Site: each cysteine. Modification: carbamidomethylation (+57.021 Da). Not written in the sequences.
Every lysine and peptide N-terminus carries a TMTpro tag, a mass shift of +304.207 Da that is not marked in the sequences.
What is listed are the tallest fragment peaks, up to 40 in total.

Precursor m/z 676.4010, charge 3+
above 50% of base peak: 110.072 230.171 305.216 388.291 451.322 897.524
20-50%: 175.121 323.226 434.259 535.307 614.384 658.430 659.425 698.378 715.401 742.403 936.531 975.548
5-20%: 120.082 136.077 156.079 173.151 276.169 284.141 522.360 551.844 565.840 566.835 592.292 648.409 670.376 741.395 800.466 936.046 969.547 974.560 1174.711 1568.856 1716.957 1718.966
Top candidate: ETYKPWYK - near certain
PTMs: only the fixed ones
Theoretical neutral mass: 2026.1709 Da
Organism: Mus musculus
Neutral mass: 2026.181 Da
Assignments:
- y1, 451.322
- y2, 614.384
- y3, 800.466
- y4, 897.524
- b1, 434.259
- b2, 535.307
- b3, 698.378
- b4++, 565.840
- a3, 670.376
- imm. Y, 136.077
- intact tag, 305.216

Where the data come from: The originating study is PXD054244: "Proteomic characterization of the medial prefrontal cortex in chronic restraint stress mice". The sample was taken from Mus musculus. The sample: material: medial prefrontal cortex. Protease used: trypsin. Spectrometer: Orbitrap Fusion Lumos.